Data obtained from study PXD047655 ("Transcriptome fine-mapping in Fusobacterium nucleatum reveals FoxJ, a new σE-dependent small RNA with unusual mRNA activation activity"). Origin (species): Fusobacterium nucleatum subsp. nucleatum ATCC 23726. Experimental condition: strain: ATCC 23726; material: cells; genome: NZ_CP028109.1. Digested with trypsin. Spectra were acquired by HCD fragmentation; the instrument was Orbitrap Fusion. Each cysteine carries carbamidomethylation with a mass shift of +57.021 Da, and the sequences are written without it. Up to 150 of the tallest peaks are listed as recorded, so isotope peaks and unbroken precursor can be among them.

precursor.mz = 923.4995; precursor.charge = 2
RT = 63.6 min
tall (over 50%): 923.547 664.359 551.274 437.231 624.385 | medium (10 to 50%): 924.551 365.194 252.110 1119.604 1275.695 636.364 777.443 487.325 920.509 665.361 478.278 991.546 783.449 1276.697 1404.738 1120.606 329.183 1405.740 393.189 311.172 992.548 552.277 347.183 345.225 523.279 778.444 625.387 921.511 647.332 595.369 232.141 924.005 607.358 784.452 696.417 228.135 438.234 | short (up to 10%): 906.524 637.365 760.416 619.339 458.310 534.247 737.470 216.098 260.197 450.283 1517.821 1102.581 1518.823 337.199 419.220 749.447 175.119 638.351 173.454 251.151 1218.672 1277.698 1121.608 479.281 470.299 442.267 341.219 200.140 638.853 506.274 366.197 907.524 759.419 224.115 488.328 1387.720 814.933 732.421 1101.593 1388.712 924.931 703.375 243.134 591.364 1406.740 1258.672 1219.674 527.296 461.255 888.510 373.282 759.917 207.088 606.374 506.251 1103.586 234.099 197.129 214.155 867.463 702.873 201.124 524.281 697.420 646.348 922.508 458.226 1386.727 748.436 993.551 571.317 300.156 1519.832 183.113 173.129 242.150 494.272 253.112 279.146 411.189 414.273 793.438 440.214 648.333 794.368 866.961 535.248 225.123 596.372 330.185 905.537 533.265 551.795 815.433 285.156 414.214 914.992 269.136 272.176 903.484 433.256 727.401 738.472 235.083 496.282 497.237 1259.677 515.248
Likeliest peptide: LSQLEGVQAHSTHILGR (0.99)
Chemical formula: C79H132N26O25 | Calculated mass: 1844.9857 Da | Bonds covered: 16 of 16 | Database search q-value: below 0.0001 | Observed mass: 1844.984 Da | Order not shown by the fragments: none
Fragment ions: 173.129: a2; 175.119: y1; 183.113: b2-H2O; 201.124: b2; 232.141: y2; 285.156: int GVQ; 300.156: int LEG; 311.172: b3-H2O; 329.183: b3; 330.185: b3 iso1; 345.225: y3; 414.273: a4; 442.267: b4; 458.226: int SQLE; 458.310: y4; 523.279: b10-H2O^2; 551.795: y10-NH3^2; 595.369: y5; 596.372: y5 iso1; 638.351: y12^2; 638.853: y12^2 iso1; 696.417: y6; 697.420: y6 iso1; 702.873: y13^2; 703.375: y13^2 iso1; 727.401: b7; 759.419: y14^2; 759.917: y14^2 iso1; 783.449: y7; 784.452: y7 iso1; 814.933: y15-NH3^2; 815.433: y15-NH3^2 iso1; 866.961: y16^2; 867.463: y16^2 iso1; 903.484: y8-NH3; 914.992: parent-NH3^2; 920.509: y8; 921.511: y8 iso1; 922.508: y8 iso2; 991.546: y9; 992.548: y9 iso1; 993.551: y9 iso2; 1101.593: y10-H2O; 1102.581: y10-NH3; 1103.586: y10-NH3 iso1; 1119.604: y10; 1120.606: y10 iso1; 1121.608: y10 iso2; 1218.672: y11; 1219.674: y11 iso1; 1258.672: y12-NH3; 1259.677: y12-NH3 iso1; 1275.695: y12; 1276.697: y12 iso1; 1277.698: y12 iso2; 1386.727: y13-H2O; 1387.720: y13-NH3; 1388.712: y13-NH3 iso1; 1404.738: y13; 1405.740: y13 iso1; 1406.740: y13 iso2; 1517.821: y14; 1518.823: y14 iso1; 1519.832: y14 iso2